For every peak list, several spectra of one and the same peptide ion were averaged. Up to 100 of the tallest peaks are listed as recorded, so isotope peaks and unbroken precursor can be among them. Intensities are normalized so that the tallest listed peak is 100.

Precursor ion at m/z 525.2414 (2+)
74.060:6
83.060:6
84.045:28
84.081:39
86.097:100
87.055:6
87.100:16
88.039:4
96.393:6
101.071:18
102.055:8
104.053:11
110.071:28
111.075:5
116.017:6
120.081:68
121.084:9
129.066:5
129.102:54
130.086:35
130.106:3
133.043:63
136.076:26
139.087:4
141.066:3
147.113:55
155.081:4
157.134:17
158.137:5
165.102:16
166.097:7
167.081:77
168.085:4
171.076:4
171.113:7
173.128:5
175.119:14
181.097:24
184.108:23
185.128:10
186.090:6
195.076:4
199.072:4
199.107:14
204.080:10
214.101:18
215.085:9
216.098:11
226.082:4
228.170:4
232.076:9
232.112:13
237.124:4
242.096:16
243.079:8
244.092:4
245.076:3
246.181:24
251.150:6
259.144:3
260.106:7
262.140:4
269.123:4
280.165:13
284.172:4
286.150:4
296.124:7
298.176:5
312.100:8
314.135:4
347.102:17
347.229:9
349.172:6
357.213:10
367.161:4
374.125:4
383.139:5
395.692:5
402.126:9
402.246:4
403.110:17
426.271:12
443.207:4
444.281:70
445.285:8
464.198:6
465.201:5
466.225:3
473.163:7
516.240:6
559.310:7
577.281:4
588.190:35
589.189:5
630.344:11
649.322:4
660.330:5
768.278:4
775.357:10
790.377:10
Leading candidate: QMC(cam)ADPTVK 99%
PTMs: carbamidomethylation on C3
Backbone bonds with an ion: 7 of 8
Residues the ladder does not order: Q1-M2
Annotated peaks: 147.113 y1 | 246.181 y2 | 347.229 y3 | 444.281 y4 | 559.310 y5 | 630.344 y6 | 790.377 y7 | 395.692 y7++ | 260.106 b2 | 129.102 y1-H2O | 130.086 y1-NH3 | 228.170 y2-H2O | 426.271 y4-H2O | 242.096 b2-H2O | 243.079 b2-NH3 | 402.126 b3-H2O | 403.110 b3-NH3 | 473.163 b4-H2O | 588.190 b5-H2O | 101.071 a1 | 232.112 a2 | 516.240 prec-H2O++ | 280.165 int(PTV-H2O) | 296.124 int(DPT-H2O) | 298.176 int(PTV) | 314.135 int(DPT) | 347.102 int(C(cam)AD) | 74.060 imm(T) | 84.045 imm(Q-NH3) | 84.081 imm(K-NH3) | 88.039 imm(D) | 104.053 imm(M) | 133.043 imm(C(cam)) | 130.106 y1-H2O iso1 | 445.285 y4 iso1 | 589.189 b5-H2O iso1

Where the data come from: Organism: Escherichia coli. Fragmentation: HCD.